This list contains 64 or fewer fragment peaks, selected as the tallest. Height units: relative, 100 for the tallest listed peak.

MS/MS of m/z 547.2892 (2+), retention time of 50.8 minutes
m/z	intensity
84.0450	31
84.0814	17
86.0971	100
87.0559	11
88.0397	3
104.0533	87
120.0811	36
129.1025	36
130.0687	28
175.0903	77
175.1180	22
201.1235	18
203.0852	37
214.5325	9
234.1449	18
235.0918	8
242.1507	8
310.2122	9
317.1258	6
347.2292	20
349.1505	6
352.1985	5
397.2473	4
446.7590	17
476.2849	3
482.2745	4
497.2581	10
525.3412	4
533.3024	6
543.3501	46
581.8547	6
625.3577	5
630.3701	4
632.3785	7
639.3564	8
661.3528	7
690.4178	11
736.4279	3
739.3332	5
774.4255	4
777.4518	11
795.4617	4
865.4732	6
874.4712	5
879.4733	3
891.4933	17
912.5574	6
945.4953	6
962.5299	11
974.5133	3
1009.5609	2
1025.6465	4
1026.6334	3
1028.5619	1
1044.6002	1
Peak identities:
m/z 234.14: y2
m/z 347.23: y3
m/z 543.35: y5
m/z 690.42: y6
m/z 777.45: y7
m/z 891.49: y8
m/z 962.53: y9
m/z 203.09: b2
m/z 317.13: b3
m/z 129.10: y1-H2O
m/z 525.34: y5-H2O
m/z 874.47: y8-NH3
m/z 945.50: y9-NH3
m/z 175.09: a2
m/z 201.12: internal LS
m/z 310.21: internal PVL
m/z 349.15: internal NSF
m/z 397.25: internal PVLS
m/z 84.08: imm K-NH3
m/z 86.10: imm L/I
m/z 87.06: imm N
m/z 104.05: imm M
m/z 120.08: imm F
Call: MANSFPVLSK, 99%
Elemental formula: C49H80N12O14S
Bond coverage: 7 of 9
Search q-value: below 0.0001
Protein match: Pre-mRNA-splicing factor CWC25 homolog (Cwc25, Q9DBF7)
Precursor neutral mass: 1092.564 Da

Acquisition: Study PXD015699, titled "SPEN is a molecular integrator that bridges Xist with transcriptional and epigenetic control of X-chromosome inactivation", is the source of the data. Sample: Mus musculus. Sample details: material: nuclear extract; extract: GFP-trap immunoprecipitate. Enzyme: trypsin. Spectra were acquired by HCD fragmentation; the instrument was Q Exactive HF-X.